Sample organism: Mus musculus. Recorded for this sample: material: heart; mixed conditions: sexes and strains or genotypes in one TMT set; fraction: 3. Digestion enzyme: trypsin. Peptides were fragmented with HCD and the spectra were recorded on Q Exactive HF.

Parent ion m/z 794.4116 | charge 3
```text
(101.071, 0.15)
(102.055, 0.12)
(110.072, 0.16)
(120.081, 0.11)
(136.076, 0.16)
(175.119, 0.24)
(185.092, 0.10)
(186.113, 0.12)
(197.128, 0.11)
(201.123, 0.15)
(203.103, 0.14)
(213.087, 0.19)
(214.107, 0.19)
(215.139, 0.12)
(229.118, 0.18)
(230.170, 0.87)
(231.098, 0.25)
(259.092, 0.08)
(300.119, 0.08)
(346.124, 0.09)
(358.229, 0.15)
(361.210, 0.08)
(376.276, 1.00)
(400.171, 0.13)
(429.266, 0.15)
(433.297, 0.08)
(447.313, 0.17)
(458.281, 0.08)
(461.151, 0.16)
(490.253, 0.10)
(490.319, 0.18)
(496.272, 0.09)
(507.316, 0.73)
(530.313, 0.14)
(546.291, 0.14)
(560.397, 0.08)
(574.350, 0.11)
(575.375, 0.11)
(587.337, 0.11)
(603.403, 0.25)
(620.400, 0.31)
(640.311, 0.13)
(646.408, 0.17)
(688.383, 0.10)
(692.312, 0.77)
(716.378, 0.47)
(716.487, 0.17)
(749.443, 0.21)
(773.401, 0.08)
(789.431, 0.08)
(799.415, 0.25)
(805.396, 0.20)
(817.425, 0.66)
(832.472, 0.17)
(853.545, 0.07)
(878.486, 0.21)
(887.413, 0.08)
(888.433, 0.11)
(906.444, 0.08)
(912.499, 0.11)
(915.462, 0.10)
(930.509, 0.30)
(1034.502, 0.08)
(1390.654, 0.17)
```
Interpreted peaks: 376.276 [y_1] | 507.316 [y_2] | 620.400 [y_3] | 749.443 [y_4] | 878.486 [y_5] | 358.229 [b_1] | 429.266 [b_2] | 530.313 [b_3] | 587.337 [b_4] | 716.378 [b_5] | 817.425 [b_6] | 930.509 [b_7] | 1390.654 [b_11] | 799.415 [b_6-H2O] | 912.499 [b_7-H2O] | 688.383 [a_5] | 789.431 [a_6] | 346.124 [int TED] | 461.151 [int TEDD] | 101.071 [Imm-Q] | 102.055 [Imm-E] | 230.170 [intact tag]
Best candidate: (+229.16)-QATGETITEDDIEELMK(+229.16) - 99%
Molecular formula: C95[13C]8H171N21[15N]2O38S; Calculated mass: 2380.2085 Da; Bond coverage: 13 of 16; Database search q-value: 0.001; Protein: Troponin C, slow skeletal and cardiac muscles (Tnnc1, P19123); Observed mass: 2380.213 Da